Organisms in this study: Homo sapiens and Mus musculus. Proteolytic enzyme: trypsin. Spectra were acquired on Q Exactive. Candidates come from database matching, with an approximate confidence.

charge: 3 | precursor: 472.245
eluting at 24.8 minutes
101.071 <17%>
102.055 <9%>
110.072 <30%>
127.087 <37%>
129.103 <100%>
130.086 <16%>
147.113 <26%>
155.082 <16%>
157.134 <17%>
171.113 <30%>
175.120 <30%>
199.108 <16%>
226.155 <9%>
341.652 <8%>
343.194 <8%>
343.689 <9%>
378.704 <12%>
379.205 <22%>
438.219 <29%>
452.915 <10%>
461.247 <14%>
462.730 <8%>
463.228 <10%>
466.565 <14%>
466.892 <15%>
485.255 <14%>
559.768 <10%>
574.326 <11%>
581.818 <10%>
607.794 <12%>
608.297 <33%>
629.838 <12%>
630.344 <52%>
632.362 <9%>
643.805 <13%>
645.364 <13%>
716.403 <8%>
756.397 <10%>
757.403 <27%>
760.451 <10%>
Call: KSMSHQAAIASQR
Estimated confidence: very strong, 99%
Competing matches: n/a
Chemical formula: C57H99N21O19S; Monoisotopic mass: 1413.7147 Da; Intensity explained: 24%; Bonds covered: 6 of 12; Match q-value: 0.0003; Measured neutral mass: 1413.713 Da; Residues the ladder does not order: S2-Q6, A10-Q12
What each peak is:
101.07: imm(Q)
110.07: imm(H)
175.12: y1
199.11: b2-NH3
341.65: b6-NH3^2
343.19: internal AIAS
461.25: y4
466.57: precursor-NH3^3
574.33: y5
643.81: y12^2
645.36: y6
716.40: y7